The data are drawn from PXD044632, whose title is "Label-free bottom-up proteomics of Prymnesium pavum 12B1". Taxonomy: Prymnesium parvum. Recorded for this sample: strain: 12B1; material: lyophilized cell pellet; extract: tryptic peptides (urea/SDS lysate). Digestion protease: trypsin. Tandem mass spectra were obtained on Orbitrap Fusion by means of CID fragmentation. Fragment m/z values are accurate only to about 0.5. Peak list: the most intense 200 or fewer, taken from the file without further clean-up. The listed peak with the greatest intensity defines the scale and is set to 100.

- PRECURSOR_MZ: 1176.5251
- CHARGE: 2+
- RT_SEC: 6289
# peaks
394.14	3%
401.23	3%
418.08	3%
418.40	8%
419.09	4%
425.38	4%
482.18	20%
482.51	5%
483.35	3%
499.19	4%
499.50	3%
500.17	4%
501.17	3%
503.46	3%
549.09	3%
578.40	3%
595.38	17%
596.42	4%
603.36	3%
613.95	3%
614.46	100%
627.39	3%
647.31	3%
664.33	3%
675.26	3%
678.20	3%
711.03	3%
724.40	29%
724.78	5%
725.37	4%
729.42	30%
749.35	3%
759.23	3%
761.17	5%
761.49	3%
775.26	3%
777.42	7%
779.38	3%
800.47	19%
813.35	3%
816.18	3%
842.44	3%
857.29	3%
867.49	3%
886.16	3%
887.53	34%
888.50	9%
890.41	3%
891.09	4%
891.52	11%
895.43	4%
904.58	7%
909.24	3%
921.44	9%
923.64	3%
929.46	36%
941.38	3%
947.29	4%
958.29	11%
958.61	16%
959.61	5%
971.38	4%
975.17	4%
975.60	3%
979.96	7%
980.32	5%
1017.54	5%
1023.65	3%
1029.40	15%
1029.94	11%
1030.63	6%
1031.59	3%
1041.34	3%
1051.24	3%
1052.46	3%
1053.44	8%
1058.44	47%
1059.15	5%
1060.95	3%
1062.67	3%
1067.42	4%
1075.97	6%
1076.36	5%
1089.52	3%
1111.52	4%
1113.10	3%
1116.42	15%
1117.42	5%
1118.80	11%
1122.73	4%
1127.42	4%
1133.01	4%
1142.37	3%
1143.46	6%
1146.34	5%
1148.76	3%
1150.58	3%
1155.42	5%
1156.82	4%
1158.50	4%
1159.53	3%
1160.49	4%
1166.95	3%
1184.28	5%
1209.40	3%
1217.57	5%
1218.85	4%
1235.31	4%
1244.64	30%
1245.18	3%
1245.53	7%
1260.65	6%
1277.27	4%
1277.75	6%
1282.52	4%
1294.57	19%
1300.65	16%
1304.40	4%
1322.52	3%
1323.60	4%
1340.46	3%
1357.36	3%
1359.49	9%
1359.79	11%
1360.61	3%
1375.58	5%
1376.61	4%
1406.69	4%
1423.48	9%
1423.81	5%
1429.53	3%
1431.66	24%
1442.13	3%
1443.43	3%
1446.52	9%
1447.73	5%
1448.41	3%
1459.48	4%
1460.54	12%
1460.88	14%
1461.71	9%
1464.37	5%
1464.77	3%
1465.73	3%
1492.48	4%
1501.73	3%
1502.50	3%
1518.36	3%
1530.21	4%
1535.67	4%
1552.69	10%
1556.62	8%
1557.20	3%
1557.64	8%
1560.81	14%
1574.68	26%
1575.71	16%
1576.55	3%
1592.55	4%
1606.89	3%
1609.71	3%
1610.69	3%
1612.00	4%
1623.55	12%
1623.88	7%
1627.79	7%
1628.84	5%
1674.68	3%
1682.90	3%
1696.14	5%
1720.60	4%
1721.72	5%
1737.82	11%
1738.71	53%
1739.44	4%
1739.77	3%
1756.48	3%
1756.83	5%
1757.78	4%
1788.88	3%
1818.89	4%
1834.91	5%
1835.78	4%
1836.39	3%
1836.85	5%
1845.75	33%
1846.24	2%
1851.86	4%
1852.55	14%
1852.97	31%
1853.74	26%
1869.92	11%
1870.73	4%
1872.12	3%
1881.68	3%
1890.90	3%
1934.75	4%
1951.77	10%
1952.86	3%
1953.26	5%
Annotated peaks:
614.46: y(6)
729.42: y(7) +D
800.47: y(8) +A
929.46: y(9) +E
1058.44: y(10) +E
1300.65: y(12) +EI
1431.66: y(13) +M
1560.81: y(14) +E
1788.88: y(16) +NN
1845.75: y(17) +G
394.14: b(3) +DMF
921.44: b(8)
1294.57: b(11) +MEI
1423.48: b(12) +E
1552.69: b(13) +E
1623.55: b(14) +A
1738.71: b(15) +D
1934.75: b(17) +PV
401.23: y(4)-NH3
775.26: b(7)-NH3
ID: DMFIGNNEMEIEEADPVSGVR
Estimated probability: 0.99
PTMs: none
Mass error: -2.3 ppm
Intensity explained: 30%
Bonds covered: 12 of 20
Organism: Prymnesium parvum
Neutral mass: 2351.036 Da
Order not fixed by the main ion series: D1-F3, E10-I11, P16-V17, S18-R21